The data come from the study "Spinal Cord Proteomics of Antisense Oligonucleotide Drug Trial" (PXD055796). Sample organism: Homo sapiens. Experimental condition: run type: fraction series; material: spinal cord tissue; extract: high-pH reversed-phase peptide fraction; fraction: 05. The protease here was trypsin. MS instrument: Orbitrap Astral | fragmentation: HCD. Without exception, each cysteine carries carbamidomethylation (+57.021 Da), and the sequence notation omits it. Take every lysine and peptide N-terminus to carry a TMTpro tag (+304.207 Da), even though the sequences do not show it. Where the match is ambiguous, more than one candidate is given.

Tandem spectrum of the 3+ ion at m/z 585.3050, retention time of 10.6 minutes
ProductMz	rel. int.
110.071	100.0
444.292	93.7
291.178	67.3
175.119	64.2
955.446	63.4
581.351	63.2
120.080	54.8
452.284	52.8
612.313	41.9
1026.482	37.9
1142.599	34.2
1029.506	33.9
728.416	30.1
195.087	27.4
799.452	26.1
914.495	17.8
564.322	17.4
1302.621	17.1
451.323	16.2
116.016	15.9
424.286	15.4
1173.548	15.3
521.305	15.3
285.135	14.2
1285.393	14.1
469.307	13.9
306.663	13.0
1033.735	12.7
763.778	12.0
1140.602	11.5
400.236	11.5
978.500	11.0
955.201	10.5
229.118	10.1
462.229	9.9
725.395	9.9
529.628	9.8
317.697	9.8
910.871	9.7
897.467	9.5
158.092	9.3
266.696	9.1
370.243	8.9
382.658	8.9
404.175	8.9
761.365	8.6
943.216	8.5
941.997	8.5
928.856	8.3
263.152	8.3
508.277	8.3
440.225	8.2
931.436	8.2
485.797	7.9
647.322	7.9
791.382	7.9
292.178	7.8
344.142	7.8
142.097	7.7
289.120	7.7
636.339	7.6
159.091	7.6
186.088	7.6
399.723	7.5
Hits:
1. FCIDDAFHGLVR (prob. 99%)
Monoisotopic mass: 1752.8942 Da
Intensity explained: 73%
Protein: GTP-binding protein Rit2 (RIT2, Q99578)
Precursor neutral mass: 1752.893 Da
Fragment annotation:
110.071: Imm-H
120.080: Imm-F
158.092: y1-NH3
175.119: y1
195.087: HG internal
229.118: ID internal
285.135: FH internal
291.178: y5(2+)
344.142: IDD internal
370.243: y3-NH3
400.236: y7(2+)
424.286: a1
444.292: y4
452.284: b1
564.322: y5-NH3
581.351: y5
612.313: b2
725.395: b3
728.416: y6
799.452: y7
897.467: y8-NH3
914.495: y8
955.446: b5
1026.482: b6
1029.506: y9
1142.599: y10
1173.548: b7
1302.621: y11